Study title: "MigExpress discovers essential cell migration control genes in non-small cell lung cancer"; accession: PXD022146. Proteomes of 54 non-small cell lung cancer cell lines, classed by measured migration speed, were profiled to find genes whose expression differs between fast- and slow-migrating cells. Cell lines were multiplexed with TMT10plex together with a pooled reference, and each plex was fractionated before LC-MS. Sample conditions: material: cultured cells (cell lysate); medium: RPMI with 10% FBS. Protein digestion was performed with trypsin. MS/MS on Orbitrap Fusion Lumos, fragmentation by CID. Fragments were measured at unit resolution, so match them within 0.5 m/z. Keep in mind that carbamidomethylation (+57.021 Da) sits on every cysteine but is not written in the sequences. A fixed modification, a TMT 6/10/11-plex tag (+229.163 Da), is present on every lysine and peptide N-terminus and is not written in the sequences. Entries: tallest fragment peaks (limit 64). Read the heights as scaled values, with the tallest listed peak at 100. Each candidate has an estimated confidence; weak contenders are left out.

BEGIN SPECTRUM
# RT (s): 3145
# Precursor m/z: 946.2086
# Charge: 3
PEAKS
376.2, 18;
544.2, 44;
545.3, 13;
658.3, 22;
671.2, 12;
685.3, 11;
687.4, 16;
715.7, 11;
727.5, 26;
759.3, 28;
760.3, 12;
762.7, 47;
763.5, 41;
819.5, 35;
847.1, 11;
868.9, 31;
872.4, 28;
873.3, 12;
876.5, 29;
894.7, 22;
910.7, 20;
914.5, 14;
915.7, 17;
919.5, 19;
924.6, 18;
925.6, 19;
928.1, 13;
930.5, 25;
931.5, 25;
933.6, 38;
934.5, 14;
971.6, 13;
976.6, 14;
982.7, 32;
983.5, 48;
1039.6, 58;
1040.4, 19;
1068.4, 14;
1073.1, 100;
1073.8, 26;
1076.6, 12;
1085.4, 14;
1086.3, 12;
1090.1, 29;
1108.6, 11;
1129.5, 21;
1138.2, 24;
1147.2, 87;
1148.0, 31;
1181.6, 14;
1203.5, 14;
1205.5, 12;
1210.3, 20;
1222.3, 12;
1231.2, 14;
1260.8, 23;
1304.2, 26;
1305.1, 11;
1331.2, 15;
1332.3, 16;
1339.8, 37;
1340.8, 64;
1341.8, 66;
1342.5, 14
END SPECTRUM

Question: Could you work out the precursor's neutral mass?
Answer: The m/z less the proton mass (1.00728), all multiplied by 3, is 2835.604 Da.

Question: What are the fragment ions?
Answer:
376.2	y1
544.2	y3
658.3	y4
759.3	y5
872.4	y6
971.6	y7
876.5	y11^2
976.6	y13^2
1076.6	y15^2
1181.6	y17^2
1210.3	y18^2
1260.8	y19^2
685.3	b5
1085.4	b9
868.9	b12^2
933.6	b13^2
982.7	b14^2
1039.6	b15^2
1090.1	b16^2
1147.2	b17^2
1231.2	b19^2
924.6	b13-H2O^2
1138.2	b17-H2O^2
1222.3	b19-H2O^2
545.3	y3 isotope
760.3	y5 isotope
873.3	y6 isotope
1086.3	b9 isotope

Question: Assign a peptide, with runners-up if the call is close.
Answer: STGPITVAEYMKEVLTNPAK (secure, 99%)

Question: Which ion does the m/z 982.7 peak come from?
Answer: Ion b14^2 is the peak at m/z 982.7: the first 14 residues (STGPITVAEYMKEV), charge 2+.

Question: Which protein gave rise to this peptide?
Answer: Protein arginine methyltransferase NDUFAF7, mitochondrial (NDUFAF7, Q7L592), residues 53 to 72.

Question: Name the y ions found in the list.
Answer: y1, y3, y4, y5, y6, y7, y11, y13, y15, y17, y18 and y19.

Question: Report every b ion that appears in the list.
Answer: b5, b9, b12, b13, b14, b15, b16, b17 and b19.